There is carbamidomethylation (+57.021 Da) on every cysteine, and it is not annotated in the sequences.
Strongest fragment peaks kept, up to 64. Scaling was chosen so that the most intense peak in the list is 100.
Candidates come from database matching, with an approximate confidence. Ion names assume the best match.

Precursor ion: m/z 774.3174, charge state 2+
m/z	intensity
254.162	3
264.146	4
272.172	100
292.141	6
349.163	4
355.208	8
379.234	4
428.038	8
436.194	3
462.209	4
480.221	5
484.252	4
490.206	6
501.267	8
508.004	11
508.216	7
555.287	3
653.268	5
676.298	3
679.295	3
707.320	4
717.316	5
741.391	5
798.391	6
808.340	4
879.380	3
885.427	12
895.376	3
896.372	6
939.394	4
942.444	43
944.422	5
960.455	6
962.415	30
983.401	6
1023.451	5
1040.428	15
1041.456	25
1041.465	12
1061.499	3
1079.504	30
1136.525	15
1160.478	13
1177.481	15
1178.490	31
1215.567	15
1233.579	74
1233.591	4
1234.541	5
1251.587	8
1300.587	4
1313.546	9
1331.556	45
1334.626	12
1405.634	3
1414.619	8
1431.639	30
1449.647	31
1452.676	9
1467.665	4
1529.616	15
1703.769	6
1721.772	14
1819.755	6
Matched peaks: 272.172: y2 +PR, 653.268: y5 +AET[+79.9663], 896.372: y7 +GW, 983.401: y8 +S, 1040.428: y9 +G, 1177.481: y10 +H, 1331.556: y12 +PG, 508.216: b5, 895.376: b9, 254.162: y2-H2O, 355.208: y3-H3PO4, 484.252: y4-H3PO4, 555.287: y5-H3PO4, 798.391: y7-H3PO4, 885.427: y8-H3PO4, 942.444: y9-H3PO4, 1079.504: y10-H3PO4, 1136.525: y11-H3PO4, 1233.579: y12-H3PO4, 1313.546: y12-H2O, 1334.626: y13-H3PO4, 490.206: b5-H2O, 1178.490: b12-H3PO4, 480.221: a5, 292.141: internal PGH, 349.163: internal PGHG, 436.194: internal PGHGS
Candidate sequences:
#1 DTPGHGSGWAET[+79.9663]PR (very strong)
Modifications: phosphorylation on T12
Molecular formula: C62H91N20O25P
Mass error: +0.0 ppm
Explained intensity: 59%
Protein's organism: Homo sapiens

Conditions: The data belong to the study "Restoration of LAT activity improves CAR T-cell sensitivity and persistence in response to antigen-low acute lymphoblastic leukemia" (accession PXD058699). Sample organism: Homo sapiens. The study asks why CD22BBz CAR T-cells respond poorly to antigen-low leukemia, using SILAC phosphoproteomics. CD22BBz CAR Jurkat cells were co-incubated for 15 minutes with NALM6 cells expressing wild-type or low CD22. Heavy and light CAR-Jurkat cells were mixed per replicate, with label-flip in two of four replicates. The protease used was trypsin. Note that the instrument was Q Exactive HF-X. Charge deconvolution was applied to those fragments whose charge was readable.